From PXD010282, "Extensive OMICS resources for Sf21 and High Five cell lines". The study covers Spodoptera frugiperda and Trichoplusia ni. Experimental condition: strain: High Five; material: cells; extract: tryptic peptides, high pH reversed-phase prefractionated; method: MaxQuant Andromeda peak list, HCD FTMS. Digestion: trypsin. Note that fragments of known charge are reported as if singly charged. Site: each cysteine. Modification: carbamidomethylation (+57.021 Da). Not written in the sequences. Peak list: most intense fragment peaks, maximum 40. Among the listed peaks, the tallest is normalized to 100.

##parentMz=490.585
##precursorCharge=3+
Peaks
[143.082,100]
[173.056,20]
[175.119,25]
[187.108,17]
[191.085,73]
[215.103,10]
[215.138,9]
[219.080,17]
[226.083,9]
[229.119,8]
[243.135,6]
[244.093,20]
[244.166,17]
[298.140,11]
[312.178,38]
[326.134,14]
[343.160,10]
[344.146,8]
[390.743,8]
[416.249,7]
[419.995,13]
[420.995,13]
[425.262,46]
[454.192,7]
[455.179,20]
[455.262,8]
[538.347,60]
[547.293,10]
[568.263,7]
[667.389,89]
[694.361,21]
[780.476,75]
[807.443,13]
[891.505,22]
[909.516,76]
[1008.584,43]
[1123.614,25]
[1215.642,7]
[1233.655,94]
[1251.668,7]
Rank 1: SMQDVELELLHR
Match probability: 99%
Modifications: none
Monoisotopic mass: 1468.7344 Da
Cleavages seen: 10 of 11
Protein: oligopeptidase A (LOC113498031, A0A7E5VZF6)
Position in protein: 342-353
Taxon: Trichoplusia ni
Measured neutral mass: 1468.733 Da
What each peak is: 175.119 (y1), 312.178 (y2), 425.262 (y3), 538.347 (y4), 667.389 (y5), 780.476 (y6), 390.743 (y6 2+), 909.516 (y7), 455.262 (y7 2+), 1008.584 (y8), 1123.614 (y9), 1251.668 (y10), 219.080 (b2), 891.505 (y7-H2O), 1233.655 (y10-H2O), 191.085 (a2), 187.108 (int DV-CO), 215.103 (int DV), 215.138 (int EL-CO), 229.119 (int VE), 243.135 (int EL), 244.093 (int QD), 326.134 (int DVE-H2O), 343.160 (int QDV), 344.146 (int DVE)